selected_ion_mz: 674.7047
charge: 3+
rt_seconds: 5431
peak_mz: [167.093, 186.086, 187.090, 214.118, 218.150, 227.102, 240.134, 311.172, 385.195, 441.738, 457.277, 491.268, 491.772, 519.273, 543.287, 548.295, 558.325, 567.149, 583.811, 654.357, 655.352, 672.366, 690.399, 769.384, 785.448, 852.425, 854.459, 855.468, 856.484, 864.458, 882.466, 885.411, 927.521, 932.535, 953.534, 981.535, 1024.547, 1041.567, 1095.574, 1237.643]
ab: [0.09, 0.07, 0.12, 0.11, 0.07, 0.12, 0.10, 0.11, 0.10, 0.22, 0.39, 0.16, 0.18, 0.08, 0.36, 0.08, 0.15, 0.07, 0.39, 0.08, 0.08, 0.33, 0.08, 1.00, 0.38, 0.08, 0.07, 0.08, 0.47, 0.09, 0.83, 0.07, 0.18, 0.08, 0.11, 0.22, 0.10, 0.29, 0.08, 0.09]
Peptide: [+57.0215]-RDLTPEIVNAALNTPAAAK
Assignment confidence: weak, 45%
Alternatives: RD[+57.0215]LTPEIVNAALNTPAAAK [very weak, 20%]
The peaks do not settle the modification site.
Measured neutral mass: 2021.092 Da
Matched peaks under the best match: 186.086 (int NA), 214.118 (int VN), 218.150 (y2), 227.102 (int PE), 240.134 (int PAA), 311.172 (int PAAA), 385.195 (b6(2+)), 441.738 (b7(2+)), 457.277 (y5), 491.268 (b8(2+)), 491.772 (b8(2+) iso1), 543.287 (b4), 548.295 (b9(2+)), 558.325 (y6), 583.811 (b10(2+)), 654.357 (y7-H2O), 672.366 (y7), 769.384 (b6), 785.448 (y8), 856.484 (y9), 864.458 (b7-H2O), 882.466 (b7), 927.521 (y10), 953.534 (a8), 981.535 (b8), 1024.547 (y11-NH3), 1041.567 (y11), 1095.574 (b9), 1237.643 (b11)

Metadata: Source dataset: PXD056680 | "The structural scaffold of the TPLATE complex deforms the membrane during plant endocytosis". The sample is from Arabidopsis thaliana. Digestion protease: trypsin.